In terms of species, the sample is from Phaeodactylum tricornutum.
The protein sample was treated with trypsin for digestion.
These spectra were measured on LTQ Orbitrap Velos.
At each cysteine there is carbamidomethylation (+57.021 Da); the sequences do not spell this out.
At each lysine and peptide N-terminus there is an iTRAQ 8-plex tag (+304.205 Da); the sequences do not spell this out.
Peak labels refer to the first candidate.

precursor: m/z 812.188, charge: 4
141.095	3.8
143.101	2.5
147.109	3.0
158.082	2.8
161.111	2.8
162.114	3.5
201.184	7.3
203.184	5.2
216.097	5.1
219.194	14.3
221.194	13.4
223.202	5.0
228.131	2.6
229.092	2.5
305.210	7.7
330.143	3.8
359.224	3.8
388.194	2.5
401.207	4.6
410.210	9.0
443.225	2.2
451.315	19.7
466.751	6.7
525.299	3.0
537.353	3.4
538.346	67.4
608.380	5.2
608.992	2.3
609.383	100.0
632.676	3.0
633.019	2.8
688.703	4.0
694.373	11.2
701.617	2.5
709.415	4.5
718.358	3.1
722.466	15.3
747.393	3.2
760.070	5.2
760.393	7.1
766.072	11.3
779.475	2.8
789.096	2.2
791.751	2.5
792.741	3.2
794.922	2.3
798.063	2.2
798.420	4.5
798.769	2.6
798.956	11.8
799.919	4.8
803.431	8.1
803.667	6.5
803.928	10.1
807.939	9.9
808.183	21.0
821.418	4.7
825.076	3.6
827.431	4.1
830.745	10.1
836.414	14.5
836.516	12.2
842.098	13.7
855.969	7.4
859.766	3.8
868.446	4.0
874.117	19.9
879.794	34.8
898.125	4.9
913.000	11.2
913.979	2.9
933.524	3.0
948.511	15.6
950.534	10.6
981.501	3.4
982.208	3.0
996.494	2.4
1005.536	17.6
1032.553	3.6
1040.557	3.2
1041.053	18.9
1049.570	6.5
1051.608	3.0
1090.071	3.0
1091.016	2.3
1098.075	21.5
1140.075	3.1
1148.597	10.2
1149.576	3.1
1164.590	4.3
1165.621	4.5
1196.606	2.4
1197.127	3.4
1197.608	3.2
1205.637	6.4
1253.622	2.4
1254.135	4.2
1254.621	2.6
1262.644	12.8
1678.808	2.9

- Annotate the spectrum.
  - 451.32: y1
- 538.35: y2
- 609.38: y3
- 722.47: y4
- 836.52: y5
- 1051.61: y7
- 766.07: y16^3+
- 1049.57: b8
- 1164.59: b9
- 798.96: b10^2+
- 855.97: b11^2+
- 913.00: b12^2+
- 948.51: b13^2+
- 1005.54: b14^2+
- 1041.05: b15^2+
- 1098.08: b16^2+
- 1148.60: b17^2+
- 1205.64: b18^2+
- 1262.64: b19^2+
- 933.52: y6-NH3
- 1090.07: y15-H2O^2+
- 718.36: b5-H2O
- 1032.55: b15-NH3^2+
- 1140.08: b17-NH3^2+
- 1196.61: b18-H2O^2+
- 1253.62: b19-H2O^2+
- 1254.14: b19-NH3^2+
- 807.94: p-NH3^4+
- 216.10: internal NT
- 228.13: internal NL
- 229.09: internal NN
- 443.23: internal TNNL
- 305.21: whole tag
- 808.18: p-NH3^4+ M+1

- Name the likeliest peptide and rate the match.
  SGEGTTLVDKNNANANTNNLASK [firm]

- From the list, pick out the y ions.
  y1, y2, y3, y4, y5, y7 and y16.

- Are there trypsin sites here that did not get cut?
  Total missed: 1 (after K10).

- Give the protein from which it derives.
  Uncharacterized protein (PTTT1_LOCUS9026, A0A8J9S419), residues 361 to 383.

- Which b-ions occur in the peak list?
  b8, b9, b10, b11, b12, b13, b14, b15, b16, b17, b18 and b19.